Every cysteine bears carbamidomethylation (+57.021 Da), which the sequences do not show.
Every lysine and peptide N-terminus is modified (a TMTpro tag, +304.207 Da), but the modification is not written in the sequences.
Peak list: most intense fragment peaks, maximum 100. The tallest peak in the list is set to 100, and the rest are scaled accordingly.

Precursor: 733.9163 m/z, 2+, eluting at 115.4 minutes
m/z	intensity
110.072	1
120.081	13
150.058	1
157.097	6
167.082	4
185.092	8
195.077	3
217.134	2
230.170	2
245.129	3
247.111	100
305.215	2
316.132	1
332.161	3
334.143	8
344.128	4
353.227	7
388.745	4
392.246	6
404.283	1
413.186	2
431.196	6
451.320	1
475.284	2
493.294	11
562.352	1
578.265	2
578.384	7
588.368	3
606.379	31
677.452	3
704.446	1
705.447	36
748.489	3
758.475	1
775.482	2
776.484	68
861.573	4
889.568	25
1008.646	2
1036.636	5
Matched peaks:
247.111,y2
776.484,b5
705.447,b4
606.379,b3
889.568,b6
120.081,immonium F
493.294,b2
334.143,y3
185.092,int PS
578.384,a3
431.196,y4
157.097,int PS-CO
392.246,b1
1036.636,b7
167.082,int PS-H2O
861.573,a6
588.368,b3-H2O
245.129,int FP
748.489,a5
677.452,a4
332.161,int FPS
578.265,y5
305.215,cleaved tag
475.284,b2-H2O
1008.646,a7
217.134,int FP-CO
413.186,y4-H2O
150.058,y1
758.475,b5-H2O
316.132,y3-H2O
Best hit: STIVAIFPSPM - almost certain, 99%
Elemental formula: C62[13C]7H112N12[15N]2O18S
Precursor mass error: +0.4 ppm
Matched intensity: 92%
Backbone bonds with an ion: 10 of 10
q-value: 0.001
Observed mass: 1465.818 Da
Termini: one end was not made by the enzyme

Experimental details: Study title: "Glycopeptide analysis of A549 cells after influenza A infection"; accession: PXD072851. Proteins were cut into peptides with trypsin. Tandem mass spectra were obtained by HCD.